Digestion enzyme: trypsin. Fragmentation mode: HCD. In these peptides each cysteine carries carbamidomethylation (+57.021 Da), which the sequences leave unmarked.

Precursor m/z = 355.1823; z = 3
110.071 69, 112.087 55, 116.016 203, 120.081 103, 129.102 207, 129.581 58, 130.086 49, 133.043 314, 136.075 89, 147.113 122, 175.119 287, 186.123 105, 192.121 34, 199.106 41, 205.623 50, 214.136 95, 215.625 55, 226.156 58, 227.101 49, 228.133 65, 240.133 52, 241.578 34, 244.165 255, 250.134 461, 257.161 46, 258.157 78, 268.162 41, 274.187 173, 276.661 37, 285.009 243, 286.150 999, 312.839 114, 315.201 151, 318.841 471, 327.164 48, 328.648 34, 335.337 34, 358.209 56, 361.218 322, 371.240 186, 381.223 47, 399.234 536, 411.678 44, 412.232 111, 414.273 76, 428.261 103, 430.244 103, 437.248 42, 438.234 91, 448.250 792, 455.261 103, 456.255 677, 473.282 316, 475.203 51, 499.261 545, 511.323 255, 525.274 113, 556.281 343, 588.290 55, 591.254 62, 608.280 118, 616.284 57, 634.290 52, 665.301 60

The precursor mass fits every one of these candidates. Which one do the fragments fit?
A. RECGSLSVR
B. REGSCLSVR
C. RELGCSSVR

Candidate C: RELGCSSVR.

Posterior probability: 99%
Assigned peaks: 175.119 -> y1; 274.187 -> y2; 361.218 -> y3; 448.250 -> y4; 608.280 -> y5; 665.301 -> y6; 286.150 -> b2; 399.234 -> b3; 456.255 -> b4; 616.284 -> b5; 257.161 -> y2-NH3; 430.244 -> y4-H2O; 215.625 -> y4-H2O^2; 591.254 -> y5-NH3; 381.223 -> b3-H2O; 258.157 -> a2; 371.240 -> a3; 428.261 -> a4; 588.290 -> a5; 112.087 -> imm(R-NH3); 133.043 -> imm(C(cam))
Further peaks fit a co-eluting peptide: QKTPPPVAPK [z=3] - 147.113 -> y1; 244.165 -> y2; 315.201 -> y3; 358.209 -> b3; 414.273 -> y4; 455.261 -> b4; 511.323 -> y5